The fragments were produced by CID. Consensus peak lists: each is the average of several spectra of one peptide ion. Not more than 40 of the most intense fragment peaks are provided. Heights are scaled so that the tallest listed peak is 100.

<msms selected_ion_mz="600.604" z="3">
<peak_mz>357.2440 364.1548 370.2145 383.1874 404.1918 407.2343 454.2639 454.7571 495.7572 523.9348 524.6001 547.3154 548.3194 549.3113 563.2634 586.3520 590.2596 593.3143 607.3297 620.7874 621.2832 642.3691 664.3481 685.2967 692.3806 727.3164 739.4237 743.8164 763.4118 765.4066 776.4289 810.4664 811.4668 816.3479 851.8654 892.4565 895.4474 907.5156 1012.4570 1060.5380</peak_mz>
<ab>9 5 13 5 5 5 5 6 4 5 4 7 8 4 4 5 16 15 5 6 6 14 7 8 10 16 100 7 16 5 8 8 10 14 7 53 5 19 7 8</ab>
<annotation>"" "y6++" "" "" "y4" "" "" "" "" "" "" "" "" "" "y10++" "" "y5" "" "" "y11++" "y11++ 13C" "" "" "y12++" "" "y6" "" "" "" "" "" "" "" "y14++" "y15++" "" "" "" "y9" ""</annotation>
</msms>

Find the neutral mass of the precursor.
The calculation (m/z − 1.00728) × 3 returns 1798.790 Da.

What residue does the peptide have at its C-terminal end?
That is arginine (R).

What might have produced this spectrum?
1) PAFDEDLN[+0.9840]GIHWGGDR 99%

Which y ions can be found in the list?
y4, y5, y6, y9, y10, y11, y12, y14 and y15.

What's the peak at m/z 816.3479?
The signal at m/z 816.3479 corresponds to y14++, namely the last 14 residues (FDEDLNGIHWGGDR), charge 2+.